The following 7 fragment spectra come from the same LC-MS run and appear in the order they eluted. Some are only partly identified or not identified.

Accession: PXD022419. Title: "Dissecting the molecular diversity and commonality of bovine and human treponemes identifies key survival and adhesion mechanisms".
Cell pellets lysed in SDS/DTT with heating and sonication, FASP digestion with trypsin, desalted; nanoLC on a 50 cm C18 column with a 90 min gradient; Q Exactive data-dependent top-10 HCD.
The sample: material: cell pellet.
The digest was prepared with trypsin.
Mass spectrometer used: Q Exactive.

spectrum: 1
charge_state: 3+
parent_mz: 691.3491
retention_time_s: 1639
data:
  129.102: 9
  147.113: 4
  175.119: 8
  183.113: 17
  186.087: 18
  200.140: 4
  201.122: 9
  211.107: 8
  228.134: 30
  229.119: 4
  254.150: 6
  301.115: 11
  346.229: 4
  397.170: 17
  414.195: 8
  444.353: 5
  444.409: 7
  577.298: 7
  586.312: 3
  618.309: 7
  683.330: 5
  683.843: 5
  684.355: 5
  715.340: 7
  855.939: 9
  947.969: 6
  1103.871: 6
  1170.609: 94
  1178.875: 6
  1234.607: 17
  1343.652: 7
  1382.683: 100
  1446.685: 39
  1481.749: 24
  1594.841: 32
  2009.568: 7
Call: LNADIVPDKNGNM(+15.99)TQNRR [fairly high, 90%]
Mods: oxidation on M13 | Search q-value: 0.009 | From protein: Flagellar filament outer layer protein (flaA, A0A0B7GZY3) | Protein positions: 32-49
Assigned peaks:
175.119,y1
1234.607,y10
1446.685,y12
228.134,b2
414.195,b4
1170.609,y10-CH4SO
1382.683,y12-CH4SO
715.340,y12-NH3(2+)
1481.749,y13-CH4SO
1594.841,y14-CH4SO
211.107,b2-NH3
397.170,b4-NH3
200.140,a2
301.115,internal NAD

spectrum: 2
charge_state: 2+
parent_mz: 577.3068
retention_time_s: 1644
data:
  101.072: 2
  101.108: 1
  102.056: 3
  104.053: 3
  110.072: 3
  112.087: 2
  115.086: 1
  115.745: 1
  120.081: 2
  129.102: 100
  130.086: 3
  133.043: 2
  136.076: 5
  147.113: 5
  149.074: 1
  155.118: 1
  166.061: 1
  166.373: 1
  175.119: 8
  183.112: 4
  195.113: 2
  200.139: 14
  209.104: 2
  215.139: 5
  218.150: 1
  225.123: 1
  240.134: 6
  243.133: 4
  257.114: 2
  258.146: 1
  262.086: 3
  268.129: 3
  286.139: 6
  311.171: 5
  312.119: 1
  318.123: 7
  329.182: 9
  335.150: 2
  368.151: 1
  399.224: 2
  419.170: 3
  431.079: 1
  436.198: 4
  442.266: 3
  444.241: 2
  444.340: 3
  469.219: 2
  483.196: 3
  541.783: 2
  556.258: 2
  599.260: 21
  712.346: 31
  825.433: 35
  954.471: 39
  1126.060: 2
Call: AKELIYTC(+57.02)R [high, 99%]
Mods: carbamidomethylation on C8 | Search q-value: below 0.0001 | From protein: 3-hydroxybutyryl-CoA dehydratase (crt, A0A0B7GTK2) | Protein positions: 156-164
Assigned peaks:
175.119,y1
335.150,y2
436.198,y3
599.260,y4
712.346,y5
825.433,y6
954.471,y7
541.783,y8(2+)
200.139,b2
329.182,b3
442.266,b4
318.123,y2-NH3
419.170,y3-NH3
183.112,b2-NH3
311.171,b3-H2O
215.139,internal EL-CO
225.123,internal EL-H2O
240.134,internal KE-H2O
243.133,internal EL
258.146,internal KE
262.086,internal TC(+57.02)
101.108,imm(K)
102.056,imm(E)
112.087,imm(R-NH3)
133.043,imm(C(cam))
136.076,imm(Y)

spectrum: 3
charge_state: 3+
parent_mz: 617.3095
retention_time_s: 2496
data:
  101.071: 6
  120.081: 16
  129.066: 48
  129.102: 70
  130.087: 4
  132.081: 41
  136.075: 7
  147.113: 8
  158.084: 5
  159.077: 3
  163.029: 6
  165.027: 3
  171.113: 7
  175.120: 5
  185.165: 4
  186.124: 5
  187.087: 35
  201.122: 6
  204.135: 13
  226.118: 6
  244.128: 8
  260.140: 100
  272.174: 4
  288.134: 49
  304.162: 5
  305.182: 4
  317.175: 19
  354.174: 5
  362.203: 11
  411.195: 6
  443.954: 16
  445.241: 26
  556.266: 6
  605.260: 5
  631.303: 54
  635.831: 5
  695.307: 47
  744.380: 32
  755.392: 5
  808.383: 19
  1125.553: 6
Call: TWIDKQGNVLGEM(+15.99)GTGK [fairly high, 90%]
Mods: oxidation on M13 | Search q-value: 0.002 | From protein: Putative peptidase (ygeY, A0A0B7GUD4) | Protein positions: 56-72
Assigned peaks:
147.113,y1
204.135,y2
305.182,y3
362.203,y4
695.307,y7
808.383,y8
288.134,b2
129.102,y1-H2O
130.087,y1-NH3
186.124,y2-H2O
445.241,y5-CH4SO
631.303,y7-CH4SO
260.140,a2
101.071,imm(Q)

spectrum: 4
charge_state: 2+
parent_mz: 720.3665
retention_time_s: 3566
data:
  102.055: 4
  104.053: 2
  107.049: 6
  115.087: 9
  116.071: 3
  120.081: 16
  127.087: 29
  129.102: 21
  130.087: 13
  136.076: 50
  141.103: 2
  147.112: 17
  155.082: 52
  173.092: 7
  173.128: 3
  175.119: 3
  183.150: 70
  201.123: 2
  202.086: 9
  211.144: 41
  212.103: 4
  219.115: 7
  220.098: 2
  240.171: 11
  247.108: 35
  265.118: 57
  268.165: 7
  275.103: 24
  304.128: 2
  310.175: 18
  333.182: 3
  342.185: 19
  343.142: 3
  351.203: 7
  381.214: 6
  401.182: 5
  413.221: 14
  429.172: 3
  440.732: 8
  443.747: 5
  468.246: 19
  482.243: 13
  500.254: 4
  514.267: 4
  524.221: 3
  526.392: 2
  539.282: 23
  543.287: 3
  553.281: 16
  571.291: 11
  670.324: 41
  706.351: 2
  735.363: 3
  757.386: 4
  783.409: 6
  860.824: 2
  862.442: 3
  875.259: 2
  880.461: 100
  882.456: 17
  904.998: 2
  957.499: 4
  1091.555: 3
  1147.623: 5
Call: EYGPLPIMASAYK [high, 99%]
Mods: none | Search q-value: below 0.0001 | From protein: Sugar ABC transporter substrate-binding protein (FUT82_05780, A0AAE6M7A2) | Protein positions: 344-356
Assigned peaks:
147.112,y1
310.175,y2
381.214,y3
468.246,y4
539.282,y5
670.324,y6
783.409,y7
880.461,y8
440.732,y8(2+)
1147.623,y11
129.102,y1-H2O
130.087,y1-NH3
862.442,y8-H2O
275.103,b2-H2O
429.172,b4-H2O
102.055,a1
265.118,a2
127.087,internal GP-CO
155.082,internal GP
183.150,internal PL-CO
211.144,internal PL
268.165,internal GPL
342.185,internal PIM
413.221,internal PIMA
500.254,internal PIMAS
571.291,internal PIMASA
104.053,imm(M)
136.076,imm(Y)

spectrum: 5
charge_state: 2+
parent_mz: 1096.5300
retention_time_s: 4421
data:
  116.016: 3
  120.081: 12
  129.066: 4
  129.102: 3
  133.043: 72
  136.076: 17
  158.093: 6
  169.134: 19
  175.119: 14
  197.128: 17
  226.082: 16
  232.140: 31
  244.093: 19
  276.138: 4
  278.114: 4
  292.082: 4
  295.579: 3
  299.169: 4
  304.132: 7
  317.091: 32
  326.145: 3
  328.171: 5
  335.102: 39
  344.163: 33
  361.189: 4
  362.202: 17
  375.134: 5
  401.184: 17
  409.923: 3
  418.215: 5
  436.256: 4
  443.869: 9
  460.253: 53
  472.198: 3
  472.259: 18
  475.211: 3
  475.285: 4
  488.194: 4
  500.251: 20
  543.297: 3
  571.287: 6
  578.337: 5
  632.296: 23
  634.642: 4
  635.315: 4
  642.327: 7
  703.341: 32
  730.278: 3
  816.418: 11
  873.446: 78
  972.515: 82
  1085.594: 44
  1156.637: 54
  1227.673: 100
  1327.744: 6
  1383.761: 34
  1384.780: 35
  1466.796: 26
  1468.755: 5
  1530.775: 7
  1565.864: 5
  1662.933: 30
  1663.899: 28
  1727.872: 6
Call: SSC(+57.02)MPVM(+15.99)GVAAIVGLAGDVEGR [high, 98%]
Mods: carbamidomethylation on C3 and oxidation on M7 | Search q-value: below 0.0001 | From protein: Chemotaxis protein CheX (cheX, A0A0B7GUY3) | Protein positions: 34-55
Assigned peaks:
175.119,y1
232.140,y2
361.189,y3
460.253,y4
632.296,y6
703.341,y7
816.418,y8
873.446,y9
972.515,y10
1085.594,y11
543.297,y11(2+)
1156.637,y12
1227.673,y13
1383.761,y15
1530.775,y16
335.102,b3
158.093,y1-NH3
344.163,y3-NH3
1466.796,y16-CH4SO
1565.864,y17-CH4SO
317.091,b3-H2O
129.066,internal AG
169.134,internal PV-CO
197.128,internal PV
244.093,internal AGD
299.169,internal GVAA
304.132,internal VM(+15.99)G
328.171,internal MPV
401.184,internal PVM(+15.99)G
500.251,internal PVM(+15.99)GV
571.287,internal PVM(+15.99)GVA
133.043,imm(C(cam))

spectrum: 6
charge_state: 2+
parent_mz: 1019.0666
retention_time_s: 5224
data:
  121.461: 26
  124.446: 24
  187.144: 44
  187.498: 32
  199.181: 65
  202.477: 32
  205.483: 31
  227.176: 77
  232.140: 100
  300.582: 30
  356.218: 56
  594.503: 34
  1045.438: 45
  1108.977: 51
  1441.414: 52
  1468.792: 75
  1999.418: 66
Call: IIEVNPLTEIIVLAGDDGR [low, 60%]
Assigned peaks:
232.140,y2
1468.792,y14
227.176,b2
356.218,b3
199.181,a2

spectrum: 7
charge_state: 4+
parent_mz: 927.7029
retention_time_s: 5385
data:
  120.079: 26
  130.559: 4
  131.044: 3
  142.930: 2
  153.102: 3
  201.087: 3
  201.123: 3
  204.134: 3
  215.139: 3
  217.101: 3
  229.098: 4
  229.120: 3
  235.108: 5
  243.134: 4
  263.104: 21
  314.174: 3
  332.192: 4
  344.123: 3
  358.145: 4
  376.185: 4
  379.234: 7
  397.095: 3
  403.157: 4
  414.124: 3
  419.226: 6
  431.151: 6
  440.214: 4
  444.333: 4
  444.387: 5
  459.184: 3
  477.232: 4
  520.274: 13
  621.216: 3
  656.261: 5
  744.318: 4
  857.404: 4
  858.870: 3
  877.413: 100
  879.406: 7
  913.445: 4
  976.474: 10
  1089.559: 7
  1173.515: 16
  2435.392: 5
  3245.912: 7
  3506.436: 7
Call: FDLTPPALFTGDNMEISNNDIEALIVPMETSQGK [fairly high, 90%]
Mods: none | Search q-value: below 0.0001 | From protein: Chemotaxis protein CheX (cheX, A0A0B7GUY3) | Protein positions: 110-143
Assigned peaks:
204.134,y2
332.192,y3
419.226,y4
520.274,y5
877.413,y8
976.474,y9
1089.559,y10
263.104,b2
376.185,b3
477.232,b4
235.108,a2
201.087,internal EA
201.123,internal IS
215.139,internal LT
229.098,internal PM
229.120,internal DL
243.134,internal EI
358.145,internal PME
379.234,internal PPAL
431.151,internal SNND
120.079,imm(F)